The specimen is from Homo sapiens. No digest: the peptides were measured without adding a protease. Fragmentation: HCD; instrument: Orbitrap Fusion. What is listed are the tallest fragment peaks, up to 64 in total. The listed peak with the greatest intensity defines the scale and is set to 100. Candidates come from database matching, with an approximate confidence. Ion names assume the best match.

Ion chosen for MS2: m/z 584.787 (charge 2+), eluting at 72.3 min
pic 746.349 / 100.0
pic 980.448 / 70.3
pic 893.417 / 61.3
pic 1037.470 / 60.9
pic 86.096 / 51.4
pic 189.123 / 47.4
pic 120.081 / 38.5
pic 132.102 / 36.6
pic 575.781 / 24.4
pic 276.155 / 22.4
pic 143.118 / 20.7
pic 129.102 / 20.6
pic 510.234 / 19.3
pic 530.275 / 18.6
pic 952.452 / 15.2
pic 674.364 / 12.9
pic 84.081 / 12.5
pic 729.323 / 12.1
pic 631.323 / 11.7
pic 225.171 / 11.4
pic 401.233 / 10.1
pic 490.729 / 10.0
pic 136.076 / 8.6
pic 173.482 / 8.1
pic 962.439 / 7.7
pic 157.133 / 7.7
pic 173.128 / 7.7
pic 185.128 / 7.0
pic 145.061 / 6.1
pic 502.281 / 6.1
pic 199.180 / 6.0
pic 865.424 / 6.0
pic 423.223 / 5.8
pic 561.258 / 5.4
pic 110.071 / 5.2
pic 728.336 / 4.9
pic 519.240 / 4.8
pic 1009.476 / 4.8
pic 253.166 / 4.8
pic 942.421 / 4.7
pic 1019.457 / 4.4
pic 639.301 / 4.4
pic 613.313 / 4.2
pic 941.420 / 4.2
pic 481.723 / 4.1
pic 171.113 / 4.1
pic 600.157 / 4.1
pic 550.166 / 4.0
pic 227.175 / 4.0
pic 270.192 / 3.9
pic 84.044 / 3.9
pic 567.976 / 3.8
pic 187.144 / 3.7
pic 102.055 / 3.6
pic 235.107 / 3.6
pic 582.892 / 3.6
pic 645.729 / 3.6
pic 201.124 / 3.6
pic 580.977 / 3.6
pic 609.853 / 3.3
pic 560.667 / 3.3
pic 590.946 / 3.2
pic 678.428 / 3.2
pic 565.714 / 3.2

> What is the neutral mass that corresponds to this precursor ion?
Neutral mass = 2 × (m/z − 1.00728) = 1167.559 Da.

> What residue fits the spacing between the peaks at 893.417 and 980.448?
It works out to 87.031, which fits serine (S) (residue mass 87.032).

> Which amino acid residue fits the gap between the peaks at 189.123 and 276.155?
The match is serine (S): gap 87.032, residue mass 87.032.

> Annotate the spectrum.
132.102 [y1] | 189.123 [y2] | 276.155 [y3] | 423.223 [y4] | 639.301 [y6] | 270.192 [b2] | 401.233 [b3] | 530.275 [b4] | 631.323 [b5] | 746.349 [b6] | 893.417 [b7] | 980.448 [b8] | 490.729 [b8 2+] | 1037.470 [b9] | 519.240 [b9 2+] | 171.113 [y2-H2O] | 253.166 [b2-NH3] | 613.313 [b5-H2O] | 728.336 [b6-H2O] | 729.323 [b6-NH3] | 962.439 [b8-H2O] | 481.723 [b8-H2O 2+] | 1019.457 [b9-H2O] | 510.234 [b9-H2O 2+] | 502.281 [a4] | 865.424 [a7] | 952.452 [a8] | 1009.476 [a9] | 575.781 [prec-H2O 2+] | 145.061 [int(SG)] | 235.107 [int(FS)] | 84.044 [imm(E-H2O)] | 86.096 [imm(L/I)] | 102.055 [imm(E)] | 120.081 [imm(F)]

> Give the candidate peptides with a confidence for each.
RLMETDFSGL
Certainty: 0.99

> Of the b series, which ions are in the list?
b2, b3, b4, b5, b6, b7, b8 and b9.

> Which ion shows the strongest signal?
The peak at m/z 746.349 is b6: the first 6 residues (RLMETD), charge 1+.

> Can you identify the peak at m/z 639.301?
That peak, m/z 639.301, is y6: the last 6 residues (TDFSGL), charge 1+.

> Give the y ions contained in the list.
y1, y2, y3, y4 and y6.